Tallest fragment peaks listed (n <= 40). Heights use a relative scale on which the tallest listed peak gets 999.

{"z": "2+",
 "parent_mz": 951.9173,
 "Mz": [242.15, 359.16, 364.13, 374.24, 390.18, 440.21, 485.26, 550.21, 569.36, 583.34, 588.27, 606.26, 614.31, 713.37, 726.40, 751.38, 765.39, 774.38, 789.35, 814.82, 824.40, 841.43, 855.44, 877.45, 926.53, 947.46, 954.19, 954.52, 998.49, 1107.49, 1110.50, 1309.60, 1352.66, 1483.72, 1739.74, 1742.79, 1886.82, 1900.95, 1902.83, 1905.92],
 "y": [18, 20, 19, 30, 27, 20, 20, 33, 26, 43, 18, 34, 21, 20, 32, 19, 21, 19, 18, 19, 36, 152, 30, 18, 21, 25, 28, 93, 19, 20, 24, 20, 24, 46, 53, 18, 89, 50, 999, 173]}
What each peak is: {"y3": 374.24, "y8": 947.46, "y9": 1107.49, "y14": 1739.74, "b3": 390.18, "b4": 550.21, "precursor": 1902.83}
Match: [+26.0157]-HPEC[+57.0215]FVC[+57.0215]ADC[+57.0215]NLNLK (0.40)

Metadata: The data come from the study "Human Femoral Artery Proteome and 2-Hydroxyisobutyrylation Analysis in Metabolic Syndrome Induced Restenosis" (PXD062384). The biological material was derived from Homo sapiens. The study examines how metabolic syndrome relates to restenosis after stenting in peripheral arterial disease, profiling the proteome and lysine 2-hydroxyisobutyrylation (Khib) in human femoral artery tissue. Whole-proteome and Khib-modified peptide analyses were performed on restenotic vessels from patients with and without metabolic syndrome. Digestion of the proteins employed trypsin. Instrument of acquisition: timsTOF Pro. Note that fragments of known charge are reported as if singly charged.